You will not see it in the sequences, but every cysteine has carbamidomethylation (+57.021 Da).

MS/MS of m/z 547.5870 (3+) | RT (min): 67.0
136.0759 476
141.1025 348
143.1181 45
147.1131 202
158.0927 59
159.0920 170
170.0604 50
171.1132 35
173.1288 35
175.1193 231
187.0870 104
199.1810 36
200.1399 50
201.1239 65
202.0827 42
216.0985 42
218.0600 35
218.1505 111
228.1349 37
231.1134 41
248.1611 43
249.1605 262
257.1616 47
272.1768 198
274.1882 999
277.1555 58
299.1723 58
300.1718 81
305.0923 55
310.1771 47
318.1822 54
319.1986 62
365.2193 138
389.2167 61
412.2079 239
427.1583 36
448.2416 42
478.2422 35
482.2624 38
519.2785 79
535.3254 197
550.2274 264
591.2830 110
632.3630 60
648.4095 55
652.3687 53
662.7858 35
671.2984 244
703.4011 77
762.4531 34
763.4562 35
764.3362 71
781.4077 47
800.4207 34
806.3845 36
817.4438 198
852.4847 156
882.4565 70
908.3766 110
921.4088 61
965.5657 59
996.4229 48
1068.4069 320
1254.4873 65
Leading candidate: LWCGSVDYRDDVR
How sure: 99%
Alternative assignments: none found
Chemical formula: C70H105N21O23S | Calculated mass: 1639.7413 Da | Precursor neutral mass: 1639.739 Da | Residues the ladder does not order: G4-D7, Y8-D10
Fragment matches: 175.1193 is y1 +R, 274.1882 is y2 +V, 389.2167 is y3 +D, 412.2079 is y6 2+ +YRD, 591.2830 is y10 2+, 671.2984 is y11 2+ +C, 764.3362 is y12 2+ +W, 300.1718 is b2 +LW, 158.0927 is y1-NH3, 257.1616 is y2-NH3, 806.3845 is y6-NH3, 921.4088 is y7-NH3, 662.7858 is y11-NH3 2+, 272.1768 is a2, 218.0600 is int. CG, 305.0923 is int. CGS, 550.2274 is int. DYRD, 136.0759 is immonium Y, 159.0920 is immonium W
Likely co-fragmented peptide: YLNALAEATK [z=2] - 147.1131 is y1, 248.1611 is y2, 277.1555 is b2, 319.1986 is y3, 448.2416 is y4, 519.2785 is y5, 632.3630 is y6, 703.4011 is y7, 817.4438 is y8

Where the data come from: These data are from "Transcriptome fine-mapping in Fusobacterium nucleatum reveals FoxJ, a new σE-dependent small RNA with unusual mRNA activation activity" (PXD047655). The specimen is from Fusobacterium nucleatum subsp. nucleatum ATCC 23726. Digestion protease: trypsin. Acquired on Orbitrap Fusion with HCD.